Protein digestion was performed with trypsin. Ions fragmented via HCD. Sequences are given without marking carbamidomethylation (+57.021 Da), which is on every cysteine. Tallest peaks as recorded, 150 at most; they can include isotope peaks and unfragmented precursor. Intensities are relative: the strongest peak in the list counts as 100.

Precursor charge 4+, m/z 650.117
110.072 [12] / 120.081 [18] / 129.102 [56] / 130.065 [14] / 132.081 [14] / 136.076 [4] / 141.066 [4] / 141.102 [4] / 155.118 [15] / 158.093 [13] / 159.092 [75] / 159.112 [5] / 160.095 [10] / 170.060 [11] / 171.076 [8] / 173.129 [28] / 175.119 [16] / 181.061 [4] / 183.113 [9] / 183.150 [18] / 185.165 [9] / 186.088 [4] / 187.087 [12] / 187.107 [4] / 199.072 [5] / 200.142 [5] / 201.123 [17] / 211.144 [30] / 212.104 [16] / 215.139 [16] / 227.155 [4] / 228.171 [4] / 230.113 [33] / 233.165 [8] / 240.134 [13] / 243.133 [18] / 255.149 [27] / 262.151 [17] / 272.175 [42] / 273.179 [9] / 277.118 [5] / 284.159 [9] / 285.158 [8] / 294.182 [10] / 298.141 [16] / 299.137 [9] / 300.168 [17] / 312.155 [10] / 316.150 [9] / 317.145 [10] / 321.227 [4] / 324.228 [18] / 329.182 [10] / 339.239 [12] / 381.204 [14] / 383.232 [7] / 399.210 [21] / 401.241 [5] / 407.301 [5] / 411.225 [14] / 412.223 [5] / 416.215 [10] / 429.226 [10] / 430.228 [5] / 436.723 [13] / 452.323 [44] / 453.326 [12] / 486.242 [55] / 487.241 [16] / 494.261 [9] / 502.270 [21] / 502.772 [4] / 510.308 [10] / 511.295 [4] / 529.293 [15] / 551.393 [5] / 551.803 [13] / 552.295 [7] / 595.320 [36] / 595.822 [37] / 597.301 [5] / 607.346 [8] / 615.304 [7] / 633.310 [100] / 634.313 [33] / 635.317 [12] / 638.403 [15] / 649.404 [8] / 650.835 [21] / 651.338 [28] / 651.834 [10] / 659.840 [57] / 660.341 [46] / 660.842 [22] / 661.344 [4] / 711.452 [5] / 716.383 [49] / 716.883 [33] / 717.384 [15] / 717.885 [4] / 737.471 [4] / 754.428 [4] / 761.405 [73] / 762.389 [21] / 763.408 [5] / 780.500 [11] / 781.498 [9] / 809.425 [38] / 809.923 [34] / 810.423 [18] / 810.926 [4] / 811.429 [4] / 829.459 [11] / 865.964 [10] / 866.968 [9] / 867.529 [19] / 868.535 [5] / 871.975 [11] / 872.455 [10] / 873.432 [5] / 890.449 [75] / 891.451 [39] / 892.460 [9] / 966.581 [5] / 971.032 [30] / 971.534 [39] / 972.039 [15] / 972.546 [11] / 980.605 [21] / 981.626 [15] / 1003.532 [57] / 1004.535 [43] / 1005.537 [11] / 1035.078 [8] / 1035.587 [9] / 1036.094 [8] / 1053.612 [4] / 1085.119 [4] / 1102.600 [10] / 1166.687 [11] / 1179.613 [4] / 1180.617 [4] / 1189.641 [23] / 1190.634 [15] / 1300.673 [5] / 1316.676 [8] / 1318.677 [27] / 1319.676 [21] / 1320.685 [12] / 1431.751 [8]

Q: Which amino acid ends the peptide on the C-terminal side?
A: Arginine, written R.

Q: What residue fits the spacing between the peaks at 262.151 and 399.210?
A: The difference is 137.059, which corresponds to histidine (H), residue mass 137.059.

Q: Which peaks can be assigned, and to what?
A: 175.119 y1 +R; 262.151 y2 +S; 399.210 y3 +H; 486.242 y4 +S; 633.310 y5 +F; 761.405 y6 +K; 381.204 y6^2+; 890.449 y7 +E; 1003.532 y8 +I; 502.270 y8^2+; 1102.600 y9 +V; 551.803 y9^2+; 1189.641 y10 +S; 595.320 y10^2+; 1318.677 y11 +E; 659.840 y11^2+; 1431.751 y12 +I; 716.383 y12^2+; 809.425 y13^2+ +W; 865.964 y14^2+ +I; 971.032 y16^2+ +PL; 1035.078 y17^2+ +K; 201.123 b2 +LS; 529.293 b5 +TQV; 867.529 b8 +KPL; 980.605 b9 +I; 1166.687 b10 +W; 158.093 y1-NH3; 615.304 y5-H2O; 436.723 y7-H2O^2+; 1300.673 y11-H2O; 183.113 b2-H2O; 284.159 b3-H2O; 173.129 a2; 159.112 internal SV-CO; 183.150 internal PL-CO; 187.107 internal SV; 211.144 internal PL; 212.104 internal TQ-H2O; 215.139 internal IE-CO; 228.171 internal VK; 230.113 internal TQ; 243.133 internal IE; 272.175 internal IW-CO; 298.141 internal ESV-H2O; 299.137 internal STQ-H2O; 300.168 internal IW; 316.150 internal ESV; 317.145 internal STQ; 324.228 internal PLI; 329.182 internal TQV; 339.239 internal KPL; 416.215 internal STQV; 452.323 internal KPLI; 510.308 internal PLIW; 110.072 imm(H); 120.081 imm(F); 159.092 imm(W); 160.095 imm(W) isotope; 273.179 internal IW-CO isotope; 453.326 internal KPLI isotope; 487.241 y4 isotope; 502.772 y8^2+ isotope; 595.822 y10^2+ isotope; 634.313 y5 isotope; 635.317 y5 2nd isotope; 660.341 y11^2+ isotope; 660.842 y11^2+ 2nd isotope; 661.344 y11^2+ 3rd isotope; 716.883 y12^2+ isotope; 717.384 y12^2+ 2nd isotope; 717.885 y12^2+ 3rd isotope; 809.923 y13^2+ isotope; 810.423 y13^2+ 2nd isotope; 810.926 y13^2+ 3rd isotope; 868.535 b8 isotope; 891.451 y7 isotope; 892.460 y7 2nd isotope; 971.534 y16^2+ isotope; 972.039 y16^2+ 2nd isotope; 972.546 y16^2+ 3rd isotope; 1004.535 y8 isotope; 1005.537 y8 2nd isotope; 1035.587 y17^2+ isotope; 1036.094 y17^2+ 2nd isotope; 1190.634 y10 isotope; 1319.676 y11 isotope; 1320.685 y11 2nd isotope

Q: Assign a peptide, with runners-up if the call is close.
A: LSTQVKPLIWIESVIEKFSHSR
Match probability: 0.99

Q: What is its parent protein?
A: AP-1 complex subunit mu-2 (AP1M2, Q9Y6Q5), residues 269 to 290.